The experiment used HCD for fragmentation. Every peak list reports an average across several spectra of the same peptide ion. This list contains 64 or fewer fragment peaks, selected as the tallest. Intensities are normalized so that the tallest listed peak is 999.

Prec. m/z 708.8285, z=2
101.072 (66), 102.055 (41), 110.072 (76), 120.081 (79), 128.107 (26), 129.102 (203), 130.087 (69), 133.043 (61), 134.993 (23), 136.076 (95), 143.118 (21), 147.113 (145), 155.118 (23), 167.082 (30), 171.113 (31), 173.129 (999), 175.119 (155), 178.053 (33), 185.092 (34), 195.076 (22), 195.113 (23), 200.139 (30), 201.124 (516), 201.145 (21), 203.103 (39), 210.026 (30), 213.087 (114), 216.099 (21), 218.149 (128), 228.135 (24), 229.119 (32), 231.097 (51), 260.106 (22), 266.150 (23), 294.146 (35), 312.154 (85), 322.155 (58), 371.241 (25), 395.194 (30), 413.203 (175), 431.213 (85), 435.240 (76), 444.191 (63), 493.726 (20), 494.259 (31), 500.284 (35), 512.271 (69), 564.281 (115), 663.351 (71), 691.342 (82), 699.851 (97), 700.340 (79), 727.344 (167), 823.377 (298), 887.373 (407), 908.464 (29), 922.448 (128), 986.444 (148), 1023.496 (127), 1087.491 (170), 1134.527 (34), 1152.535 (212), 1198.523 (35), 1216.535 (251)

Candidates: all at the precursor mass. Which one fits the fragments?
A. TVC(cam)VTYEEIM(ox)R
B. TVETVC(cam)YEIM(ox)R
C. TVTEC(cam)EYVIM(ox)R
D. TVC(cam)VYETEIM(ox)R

B = TVETVC(cam)YEIM(ox)R. The b and y ion matches total 6 for A, 13 for B, 8 for C and 6 for D.

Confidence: 99%
Identified fragments: 173.129 (a2); 201.124 (b2); 887.373 (y6); 823.377 (y6-CH4SO); 1216.535 (y9); 1152.535 (y9-CH4SO); 413.203 (b4-H2O); 1087.491 (y8); 727.344 (y5); 175.119 (y1); 986.444 (y7); 922.448 (y7-CH4SO); 1023.496 (y8-CH4SO); 564.281 (y4); 213.087 (int ET-H2O); 136.076 (imm. Y); 312.154 (b3-H2O); 431.213 (b4); 435.240 (y3); 663.351 (y5-CH4SO); 512.271 (b5-H2O); 444.191 (y6^2); 133.043 (imm. C(cam)); 322.155 (y2); 231.097 (int ET); 102.055 (imm. E); 203.103 (int ET-CO); 1198.523 (y9-H2O); 500.284 (y4-CH4SO); 229.119 (int VE); 371.241 (y3-CH4SO); 260.106 (int VC(cam)); 493.726 (y7^2)